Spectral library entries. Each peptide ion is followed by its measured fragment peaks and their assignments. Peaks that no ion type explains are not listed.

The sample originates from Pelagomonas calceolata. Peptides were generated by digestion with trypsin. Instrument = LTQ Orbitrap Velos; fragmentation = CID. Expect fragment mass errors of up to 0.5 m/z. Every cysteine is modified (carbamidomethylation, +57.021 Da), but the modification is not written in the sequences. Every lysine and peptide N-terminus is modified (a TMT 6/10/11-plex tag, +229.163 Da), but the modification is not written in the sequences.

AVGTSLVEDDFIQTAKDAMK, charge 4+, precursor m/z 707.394
376.26	565	y1
377.21	113	y1 isotope
400.34	80	b2
429.32	257	a3 or b7++
507.27	999	y2
508.30	205	y2 isotope
525.98	574	y5++
530.35	127	a4
561.49	455	y6++
578.31	285	y3
579.33	83	y3 isotope
608.96	208	b10++
611.80	292	y7++
645.38	161	b5
675.31	204	y4-H2O
732.61	369	y9++
739.11	549	b12++
758.41	315	b6
806.17	122	y10++
853.51	517	b14++
857.60	297	b7
858.76	84	b7 isotope
879.97	497	b15-H2O++
921.08	108	y12++
985.47	104	y13++
1216.65	147	b10
1217.73	93	b10 isotope
Probability: 99%

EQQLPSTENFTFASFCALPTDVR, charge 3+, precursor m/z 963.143
587.31	856	y5
588.24	191	y5 isotope
615.33	49	b3
700.43	210	y6
701.45	78	y6 isotope
702.41	96	b10++
728.47	422	b4
729.45	72	b4 isotope
743.87	95	b11-H2O++
771.56	65	y7
772.63	32	y7 isotope
817.77	132	b12-H2O++
862.11	147	b13++
896.58	84	b14-H2O++
905.40	100	b14++
912.60	40	b6
931.53	128	y8
995.59	35	b7-H2O
1013.72	74	b7
1059.18	34	b16++
1078.61	45	y9
1079.75	38	y9 isotope
1094.95	401	b17++
1151.45	999	b18++
1165.72	81	y10
1166.75	43	y10 isotope
1236.78	56	y11
1357.37	82	b22++
1403.76	66	b10
1404.84	42	b10 isotope
1504.78	50	b11
1505.93	36	b11 isotope
1722.91	74	b13
1724.02	58	b13 isotope
1810.02	32	b14
Probability: 99%

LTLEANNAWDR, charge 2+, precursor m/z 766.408
315.20	263	a1
343.22	503	b1
426.28	126	b2-H2O
444.29	385	b2
529.25	286	y4-H2O
539.42	166	b3-H2O
547.23	171	y4
557.36	442	b3
558.33	128	b3 isotope
658.35	174	a4
661.38	169	y5
686.44	999	b4
687.41	345	b4 isotope
846.38	837	y7
847.37	295	y7 isotope
871.57	234	b6
872.48	164	b6 isotope
968.60	130	b7-NH3
975.46	462	y8
976.51	154	y8 isotope
985.62	319	b7
986.64	125	b7 isotope
1039.56	127	b8-NH3
1056.62	382	b8
1057.61	210	b8 isotope
1088.54	302	y9
1089.51	179	y9 isotope
1189.63	831	y10
1190.64	439	y10 isotope
1340.71	114	b10-NH3
1357.71	690	b10
1358.68	491	b10 isotope
Probability: 99%

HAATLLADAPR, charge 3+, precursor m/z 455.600
175.06	97	y1
272.16	83	y2
321.63	150	y6++
339.20	105	a1
343.22	353	y3
353.22	724	b5-H2O++
362.26	710	b5++
418.79	979	b6++
458.22	86	y4
511.99	214	b8++
529.24	999	y5
530.25	324	y5 isotope
547.36	122	b9++
610.35	109	b4
642.34	340	y6
643.34	143	y6 isotope
723.48	229	b5
Probability: 99%

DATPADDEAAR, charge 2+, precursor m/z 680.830
317.16	265	y3 or a1
345.16	445	b1
388.23	132	a2
416.22	270	b2
417.39	52	b2 isotope
428.25	86	y4-H2O
446.23	984	y4
447.19	158	y4 isotope
473.24	184	y9++
489.30	102	a3
499.31	114	b3-H2O
517.32	765	b3
518.30	199	b3 isotope
561.28	999	y5
562.26	190	y5 isotope
614.41	121	b4
685.37	76	b5
782.38	63	b6-H2O
800.47	742	b6
801.46	259	b6 isotope
844.46	604	y8
845.45	197	y8 isotope
897.49	58	b7-H2O
915.50	619	b7
916.49	240	b7 isotope
945.52	126	y9
1016.58	315	y10
1017.59	101	y10 isotope
1044.52	158	b8
1045.53	66	b8 isotope
1115.60	141	b9
1186.58	105	b10
1187.57	56	b10 isotope
Probability: 99%

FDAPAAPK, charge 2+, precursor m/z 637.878
349.24	63	a1
376.28	109	y1
377.23	118	b1
473.37	759	y2
492.30	999	b2
493.29	227	b2 isotope
535.38	51	a3
544.41	158	y3
563.36	423	b3
564.33	117	b3 isotope
660.37	33	b4
712.51	452	y5
713.49	174	y5 isotope
731.52	135	b5
732.46	60	b5 isotope
783.52	425	y6
784.53	168	y6 isotope
802.44	249	b6
803.43	110	b6 isotope
898.58	108	y7
899.56	41	b7
Probability: 99%